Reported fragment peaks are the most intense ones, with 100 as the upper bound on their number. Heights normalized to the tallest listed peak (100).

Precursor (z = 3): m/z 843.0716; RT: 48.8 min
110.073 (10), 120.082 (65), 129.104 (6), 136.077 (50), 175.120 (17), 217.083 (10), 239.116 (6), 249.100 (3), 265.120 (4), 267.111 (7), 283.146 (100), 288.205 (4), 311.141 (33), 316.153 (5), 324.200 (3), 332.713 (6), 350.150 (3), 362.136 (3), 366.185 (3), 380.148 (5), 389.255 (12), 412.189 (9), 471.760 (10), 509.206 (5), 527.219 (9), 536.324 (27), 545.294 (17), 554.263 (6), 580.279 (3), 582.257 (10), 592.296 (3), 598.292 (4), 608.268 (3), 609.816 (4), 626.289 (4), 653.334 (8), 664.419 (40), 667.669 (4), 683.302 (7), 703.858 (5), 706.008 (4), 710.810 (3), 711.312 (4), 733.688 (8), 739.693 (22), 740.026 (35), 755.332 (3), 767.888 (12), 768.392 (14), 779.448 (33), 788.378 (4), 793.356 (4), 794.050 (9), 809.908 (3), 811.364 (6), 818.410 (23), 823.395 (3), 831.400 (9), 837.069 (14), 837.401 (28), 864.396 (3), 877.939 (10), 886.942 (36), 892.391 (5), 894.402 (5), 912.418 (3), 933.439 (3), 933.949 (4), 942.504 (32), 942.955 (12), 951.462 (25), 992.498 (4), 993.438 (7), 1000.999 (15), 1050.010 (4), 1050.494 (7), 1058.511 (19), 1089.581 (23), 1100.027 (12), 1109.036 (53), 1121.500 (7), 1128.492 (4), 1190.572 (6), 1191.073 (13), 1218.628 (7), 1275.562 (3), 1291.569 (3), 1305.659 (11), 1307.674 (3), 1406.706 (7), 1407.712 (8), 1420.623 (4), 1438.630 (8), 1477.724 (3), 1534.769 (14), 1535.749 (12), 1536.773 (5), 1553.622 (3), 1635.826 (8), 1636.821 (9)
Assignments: imm(H) 110.073, imm(F) 120.082, imm(Y) 136.077, y(1) 175.120, internal TD 217.083, internal HT 239.116, internal EH-H2O 249.100, internal YT 265.120, internal EH 267.111, a(2) 283.146, y(2) 288.205, b(2) 311.141, internal TDV 316.153, y(5)-NH3++ 324.200, y(5)++ 332.713, internal YTD-H2O 362.136, internal YTD 380.148, y(3) 389.255, b(3) 412.189, y(7)++ 471.760, b(4)-H2O 509.206, b(4) 527.219, y(4) 536.324, y(8)++ 545.294, internal FYDK 554.263, a(5) 598.292, y(9)++ 609.816, b(5) 626.289, y(10)++ 653.334, y(5) 664.419, y(11)++ 703.858, y(18)+++ 706.008, b(13)-H2O++ 710.810, b(13)-H2O++ 13C 711.312, y(19)+++ 739.693, y(19)+++ 13C 740.026, b(6) 755.332, y(13)++ 767.888, y(13)++ 13C 768.392, y(6) 779.448, b(14)++ 793.356, y(20)+++ 794.050, y(14)++ 818.410, precursor-H2O+++ 837.069, precursor-NH3+++ 837.401, a(7) 864.396, y(15)-H2O++ 877.939, y(15)++ 886.942, b(7) 892.391, y(7) 942.504, y(16)-NH3++ 942.955, y(16)++ 951.462, b(8) 993.438, y(17)++ 1000.999, y(18)++ 1058.511, y(8) 1089.581, y(19)-H2O++ 1100.027, y(19)++ 1109.036, b(10) 1121.500, y(20)++ 1190.572, y(20)++ 13C 1191.073, y(9) 1218.628, b(12)-H2O 1291.569, y(10) 1305.659, y(11) 1406.706, y(11) 13C 1407.712, b(13)-H2O 1420.623, b(13) 1438.630, y(13) 1534.769, y(14) 1635.826, y(14) 13C 1636.821
Putative peptide: FYTDVEHTGATSEFYDKFTIR (near certain)
Share of listed intensity explained: 88%
Bonds covered: 19 of 20
Source protein: Ubiquitin conjugation factor E4 B (UBE4B, O95155)
Species: Homo sapiens
Measured neutral mass: 2526.193 Da
Order not fixed by the main ion series: G9-A10

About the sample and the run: Sample origin: Homo sapiens. The enzyme used for digestion was trypsin. Peptides were fragmented with HCD.